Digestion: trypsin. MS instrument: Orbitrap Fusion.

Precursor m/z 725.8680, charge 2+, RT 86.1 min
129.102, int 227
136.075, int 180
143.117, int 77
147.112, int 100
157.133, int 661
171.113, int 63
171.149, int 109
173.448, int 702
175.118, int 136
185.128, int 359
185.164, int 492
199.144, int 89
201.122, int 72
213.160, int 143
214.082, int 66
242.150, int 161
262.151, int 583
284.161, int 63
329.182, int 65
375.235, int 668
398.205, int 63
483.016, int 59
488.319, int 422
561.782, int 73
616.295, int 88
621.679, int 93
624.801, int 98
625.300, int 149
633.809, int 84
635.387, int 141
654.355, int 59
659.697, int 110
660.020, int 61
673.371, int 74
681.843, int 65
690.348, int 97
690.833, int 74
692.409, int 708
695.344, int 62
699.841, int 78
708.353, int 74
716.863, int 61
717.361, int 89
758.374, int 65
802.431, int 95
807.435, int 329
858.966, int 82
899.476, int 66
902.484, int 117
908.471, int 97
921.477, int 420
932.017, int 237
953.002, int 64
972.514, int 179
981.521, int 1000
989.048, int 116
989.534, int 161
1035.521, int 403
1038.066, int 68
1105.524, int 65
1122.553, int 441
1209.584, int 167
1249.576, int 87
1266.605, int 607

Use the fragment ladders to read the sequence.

The precursor is at m/z 725.8680, its charge is 2+, and its neutral mass is 1449.721 Da.

y-ion series, C-terminus onward, starting at 19.018 (water plus a proton):
y1 175.118: +156.100 = R
y2 262.151: +87.033 = S
y3 375.235: +113.084 = L/I
y4 488.319: +113.084 = L/I
y5 635.387: +147.068 = F
y6 692.409: +57.022 = G
y7 807.435: +115.026 = D
y8 921.477: +114.042 = N
y9 1035.521: +114.044 = N
y10 1122.553: +87.032 = S
y11 1209.584: +87.031 = S
y12 1266.605: +57.021 = G
Between the last y ion and the whole peptide (MH+): 184.12 = a gap, perhaps A + L/I

Reading from the N-terminal end, the b series starts at a proton (1.007):
b2 185.128: +184.121 = a gap, perhaps A + L/I
b3 242.150: +57.022 = G
b4 329.182: +87.032 = S

Partial sequence: <184.121>GSSNNDGFLLSR. Read L as L or I.

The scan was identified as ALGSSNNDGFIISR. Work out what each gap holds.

AL weighs 184.121, for the gap of 184.121.
Calculated mass 1449.721 Da; observed 1449.721 Da.

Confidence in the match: 99%
Interpreted peaks: 143.12 LG-28 internal | 157.13 a2 | 171.11 LG internal | 175.12 y1 | 185.13 b2 | 201.12 IS internal | 242.15 b3 | 262.15 y2 | 329.18 b4 | 375.24 y3 | 398.21 b5-18 | 488.32 y4 | 561.78 y10^2+ | 624.80 y12-18^2+ | 625.30 y12-18^2+ isotope | 633.81 y12^2+ | 635.39 y5 | 690.35 y13^2+ | 692.41 y6 | 716.86 p-18^2+ | 717.36 p-17^2+ | 807.44 y7 | 921.48 y8 | 1035.52 y9 | 1105.52 y10-17 | 1122.55 y10 | 1209.58 y11 | 1249.58 y12-17 | 1266.61 y12